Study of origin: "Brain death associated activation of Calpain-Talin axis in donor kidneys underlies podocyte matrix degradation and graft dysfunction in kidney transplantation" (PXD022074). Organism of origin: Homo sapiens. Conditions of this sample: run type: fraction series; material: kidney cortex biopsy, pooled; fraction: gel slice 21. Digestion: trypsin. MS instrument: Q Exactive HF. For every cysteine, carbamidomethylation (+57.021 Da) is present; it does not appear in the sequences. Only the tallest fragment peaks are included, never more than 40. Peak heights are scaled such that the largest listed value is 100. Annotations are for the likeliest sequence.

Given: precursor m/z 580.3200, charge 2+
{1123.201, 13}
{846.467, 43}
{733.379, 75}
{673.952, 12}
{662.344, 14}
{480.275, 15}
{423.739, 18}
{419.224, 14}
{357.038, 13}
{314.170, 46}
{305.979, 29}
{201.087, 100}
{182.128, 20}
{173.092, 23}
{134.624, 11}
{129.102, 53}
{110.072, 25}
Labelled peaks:
ion	m/z
y4	419.224
y6	662.344
y7	733.379
y8	846.467
y8^2	423.739
y9^2	480.275
b2	201.087
b3	314.170
y1-H2O	129.102
a2	173.092
Candidate: AEIIADKQSGK - almost certain
PTMs: none
Formula: C49H86N14O18
Precursor error: +0.9 ppm
Bonds covered: 5 of 10
Source protein: Heterogeneous nuclear ribonucleoprotein A0 (HNRNPA0, Q13151)
Species: Homo sapiens
Measured neutral mass: 1158.625 Da
Residues whose order the peaks leave open: A1-E2, D6-K7, Q8-K11